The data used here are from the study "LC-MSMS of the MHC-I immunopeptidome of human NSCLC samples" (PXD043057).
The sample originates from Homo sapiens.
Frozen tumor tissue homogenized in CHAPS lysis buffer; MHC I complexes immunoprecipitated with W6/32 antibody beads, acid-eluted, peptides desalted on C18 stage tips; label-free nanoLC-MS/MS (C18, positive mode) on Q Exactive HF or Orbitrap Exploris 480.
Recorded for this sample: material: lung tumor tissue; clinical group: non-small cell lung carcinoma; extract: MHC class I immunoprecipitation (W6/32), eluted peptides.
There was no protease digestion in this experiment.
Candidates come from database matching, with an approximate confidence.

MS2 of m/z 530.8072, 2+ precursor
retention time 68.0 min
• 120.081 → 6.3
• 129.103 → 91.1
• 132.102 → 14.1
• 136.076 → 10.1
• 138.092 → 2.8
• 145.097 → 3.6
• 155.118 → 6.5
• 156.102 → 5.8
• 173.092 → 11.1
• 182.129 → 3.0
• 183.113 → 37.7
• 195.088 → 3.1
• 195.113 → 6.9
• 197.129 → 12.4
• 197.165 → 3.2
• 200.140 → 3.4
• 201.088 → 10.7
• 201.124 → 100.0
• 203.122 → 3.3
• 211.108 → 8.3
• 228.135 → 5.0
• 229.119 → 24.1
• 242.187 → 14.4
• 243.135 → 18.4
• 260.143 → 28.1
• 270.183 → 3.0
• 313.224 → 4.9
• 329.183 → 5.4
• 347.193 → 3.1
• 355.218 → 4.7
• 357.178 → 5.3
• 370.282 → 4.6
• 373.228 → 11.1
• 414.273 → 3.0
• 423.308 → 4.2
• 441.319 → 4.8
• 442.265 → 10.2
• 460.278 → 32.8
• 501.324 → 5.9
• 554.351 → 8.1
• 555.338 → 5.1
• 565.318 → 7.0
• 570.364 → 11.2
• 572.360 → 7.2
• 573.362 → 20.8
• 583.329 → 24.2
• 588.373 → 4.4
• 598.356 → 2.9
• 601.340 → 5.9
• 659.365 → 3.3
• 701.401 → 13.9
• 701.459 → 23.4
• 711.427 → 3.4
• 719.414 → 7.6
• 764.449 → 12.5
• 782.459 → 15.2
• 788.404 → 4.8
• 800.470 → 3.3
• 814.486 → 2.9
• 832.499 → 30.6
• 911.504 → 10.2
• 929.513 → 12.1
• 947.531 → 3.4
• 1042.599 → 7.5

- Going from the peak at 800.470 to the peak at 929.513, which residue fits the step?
  The spacing of 129.043 matches glutamate (E), whose residue mass is 129.043.

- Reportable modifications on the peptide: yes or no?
  None to report.

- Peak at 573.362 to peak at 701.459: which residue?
  It works out to 128.097, which fits lysine (K) (residue mass 128.095).

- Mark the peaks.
    132.102 y1 +I
  460.278 y4 +KAE
  573.362 y5 +I
  701.459 y6 +K
  832.499 y7 +M
  229.119 b2 +EV
  601.340 b5 +MKI
  800.470 b7 +KA
  929.513 b8 +E
  243.135 y2-H2O
  442.265 y4-H2O
  814.486 y7-H2O
  211.108 b2-H2O
  583.329 b5-H2O
  711.427 b6-H2O
  782.459 b7-H2O
  911.504 b8-H2O
  201.124 a2
  173.092 internal-AE-CO
  200.140 internal-KA
  201.088 internal-AE
  242.187 internal-KI
  260.143 internal-MK
  313.224 internal-IKA
  329.183 internal-KAE
  370.282 internal-KIK
  373.228 internal-MKI
  441.319 internal-KIKA
  501.324 internal-MKIK

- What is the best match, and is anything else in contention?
  EVMKIKAEI
How sure: confident

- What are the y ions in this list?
  y1, y4, y5, y6 and y7.

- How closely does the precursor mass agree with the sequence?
  A theoretical m/z of 530.8072 puts the error at 0.0 ppm.

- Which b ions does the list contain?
  b2, b5, b7 and b8.

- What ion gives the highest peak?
  The peak at m/z 201.124 is the ion a2, which here means the first 2 residues (EV), charge 1+, minus CO.